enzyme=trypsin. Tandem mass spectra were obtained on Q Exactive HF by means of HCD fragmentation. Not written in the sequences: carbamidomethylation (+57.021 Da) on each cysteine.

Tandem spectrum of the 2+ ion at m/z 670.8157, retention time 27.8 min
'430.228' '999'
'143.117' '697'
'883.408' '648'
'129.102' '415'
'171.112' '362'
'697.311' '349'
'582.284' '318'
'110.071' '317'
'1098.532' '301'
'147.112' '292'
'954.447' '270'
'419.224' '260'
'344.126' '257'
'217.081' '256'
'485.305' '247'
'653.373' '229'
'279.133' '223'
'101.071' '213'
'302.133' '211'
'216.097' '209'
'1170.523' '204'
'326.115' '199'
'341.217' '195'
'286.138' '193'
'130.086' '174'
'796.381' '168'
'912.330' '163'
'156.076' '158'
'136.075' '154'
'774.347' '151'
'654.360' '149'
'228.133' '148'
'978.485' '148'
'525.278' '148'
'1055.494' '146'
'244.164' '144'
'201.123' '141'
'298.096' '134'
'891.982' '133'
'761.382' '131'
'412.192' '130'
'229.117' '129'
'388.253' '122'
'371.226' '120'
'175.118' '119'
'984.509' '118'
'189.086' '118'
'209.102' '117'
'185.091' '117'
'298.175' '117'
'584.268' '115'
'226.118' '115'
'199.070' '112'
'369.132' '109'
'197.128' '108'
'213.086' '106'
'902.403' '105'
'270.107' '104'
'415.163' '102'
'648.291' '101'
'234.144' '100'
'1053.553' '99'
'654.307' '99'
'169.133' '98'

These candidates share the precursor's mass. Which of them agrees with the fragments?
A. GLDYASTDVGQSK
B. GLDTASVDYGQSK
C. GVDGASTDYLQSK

Candidate B. Counting the matched b and y ions gives 7 for A, 12 for B and 2 for C.

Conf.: 99%
Labelled peaks:
a2 143.12
y8 883.41
y1-H2O 129.10
b2 171.11
y6 697.31
y5 582.28
y1 147.11
y9 954.45
y4 419.22
Imm-Q 101.07
internal SVD 302.13
y11 1170.52
b3 286.14
y1-NH3 130.09
y7 796.38
Imm-Y 136.08
y10 1055.49
y2 234.14